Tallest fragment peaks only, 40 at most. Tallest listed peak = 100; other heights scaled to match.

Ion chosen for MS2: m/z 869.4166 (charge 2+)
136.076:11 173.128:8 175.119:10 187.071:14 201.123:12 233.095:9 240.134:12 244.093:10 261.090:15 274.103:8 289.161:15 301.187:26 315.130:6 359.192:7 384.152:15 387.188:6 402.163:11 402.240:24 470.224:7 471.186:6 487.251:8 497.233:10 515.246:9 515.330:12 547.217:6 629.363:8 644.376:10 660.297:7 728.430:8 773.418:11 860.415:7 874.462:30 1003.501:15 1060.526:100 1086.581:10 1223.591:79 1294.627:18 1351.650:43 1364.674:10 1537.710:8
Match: EMIDYGSN[+0.9840]VVAGVTPGK (fair)
Fragment matches: {"y3": 301.187, "y4": 402.240, "b2": 261.090, "immonium Y": 136.076, "y14": 1364.674, "y12": 1086.581, "a2": 233.095, "y7": 629.363, "y8": 728.430, "precursor-H2O^2": 860.415, "b4-H2O": 471.186}

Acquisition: This sample is of Methylocystis hydrogenophila origin. Cell pellets lysed by sonication in 2% sodium deoxycholate with TCEP at 95 °C, alkylated with iodoacetamide, digested with LysC and trypsin, SDC removed with TFA, C18 desalted; label-free LC-MS/MS on Q Exactive. Proteins were cut into peptides with trypsin. Mass spectrometer: Q Exactive.